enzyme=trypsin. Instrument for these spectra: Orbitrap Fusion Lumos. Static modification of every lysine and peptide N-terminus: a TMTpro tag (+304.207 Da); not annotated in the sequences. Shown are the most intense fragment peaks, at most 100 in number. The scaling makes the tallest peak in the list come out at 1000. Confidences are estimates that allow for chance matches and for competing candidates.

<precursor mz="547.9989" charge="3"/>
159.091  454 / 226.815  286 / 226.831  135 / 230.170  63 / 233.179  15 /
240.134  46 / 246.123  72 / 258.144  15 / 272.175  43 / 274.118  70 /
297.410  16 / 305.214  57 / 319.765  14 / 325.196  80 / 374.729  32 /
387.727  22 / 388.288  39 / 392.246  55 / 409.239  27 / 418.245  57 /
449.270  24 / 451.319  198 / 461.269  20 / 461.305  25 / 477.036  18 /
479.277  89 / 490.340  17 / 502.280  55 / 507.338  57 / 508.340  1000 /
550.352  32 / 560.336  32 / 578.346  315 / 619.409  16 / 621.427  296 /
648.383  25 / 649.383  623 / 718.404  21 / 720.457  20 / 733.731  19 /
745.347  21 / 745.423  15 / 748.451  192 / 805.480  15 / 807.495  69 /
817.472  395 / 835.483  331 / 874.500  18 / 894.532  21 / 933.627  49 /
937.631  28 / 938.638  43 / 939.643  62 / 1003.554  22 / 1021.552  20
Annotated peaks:
451.319 y1 +K
508.340 y2 +G
621.427 y3 +I
807.495 y4 +W
894.532 y5 +S
392.246 b1 +S
479.277 b2 +S
578.346 b3 +V
649.383 b4 +A
748.451 b5 +V
835.483 b6 +S
1021.552 b7 +W
461.269 b2-H2O
560.336 b3-H2O
817.472 b6-H2O
1003.554 b7-H2O
550.352 a3
720.457 a5
240.134 int SVA-H2O
246.123 int SW-CO
258.144 int SVA
274.118 int SW
159.091 immonium W
305.214 whole tag
Putative peptide: SSVAVSWIGK, 0.99
Modified residues: only the fixed ones
Formula: C63[13C]14H126N14[15N]4O20
Theoretical neutral mass: 1640.9747 Da
Mass error: +0.1 ppm
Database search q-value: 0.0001
Observed mass: 1640.975 Da
Stretches of unproven order: none